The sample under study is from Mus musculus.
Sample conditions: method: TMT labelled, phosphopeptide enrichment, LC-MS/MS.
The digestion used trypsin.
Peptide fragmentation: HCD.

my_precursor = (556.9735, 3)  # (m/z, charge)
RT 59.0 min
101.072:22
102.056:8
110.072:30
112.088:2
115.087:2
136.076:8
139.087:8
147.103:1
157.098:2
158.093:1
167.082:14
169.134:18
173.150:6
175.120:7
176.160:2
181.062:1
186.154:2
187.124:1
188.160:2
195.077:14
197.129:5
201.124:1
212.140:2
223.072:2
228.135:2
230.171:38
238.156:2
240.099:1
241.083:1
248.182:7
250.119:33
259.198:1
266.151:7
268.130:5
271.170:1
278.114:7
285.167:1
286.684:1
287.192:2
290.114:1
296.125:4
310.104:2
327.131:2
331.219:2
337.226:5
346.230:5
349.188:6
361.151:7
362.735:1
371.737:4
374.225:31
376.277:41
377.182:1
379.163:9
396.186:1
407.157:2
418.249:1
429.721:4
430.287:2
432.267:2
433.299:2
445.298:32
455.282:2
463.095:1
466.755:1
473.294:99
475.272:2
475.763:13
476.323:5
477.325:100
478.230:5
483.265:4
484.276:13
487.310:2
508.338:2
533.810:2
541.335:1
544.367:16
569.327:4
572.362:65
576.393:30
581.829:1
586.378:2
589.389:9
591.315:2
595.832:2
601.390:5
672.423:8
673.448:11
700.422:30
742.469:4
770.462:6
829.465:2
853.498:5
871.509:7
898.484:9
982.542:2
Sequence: (tmt)-GSVVQES(ph)PVTK(tmt)
Probability correct: 99%
Chemical formula: C64[13C]8H124N15[15N]2O25P | Calculated monoisotopic mass: 1667.8901 Da | Error: +5.1 ppm | Share of listed intensity explained: 66% | Cleavages seen: 10 of 10 | Neutral mass: 1667.899 Da
What each peak is: y2 477.325, b3 473.294, b4 572.362, y1 376.277, intact tag 230.171, a3 445.298, b2 374.225, b5 700.422, y3 576.393, immonium Q 101.072, internal-PV-CO 169.134, a4 544.367, y4 673.448, b7-H3PO4 898.484, immonium E 102.056, a5 672.423, y6-H3PO4 871.509, internal-PV 197.129, y4^2+ 337.226, a2 346.230, y5-H3PO4^2+ 371.737, y5-H3PO4 742.469, internal-VQ 228.135, b6 829.465, b1 287.192, b3-H2O 455.282, a1 259.198, internal-VT 201.124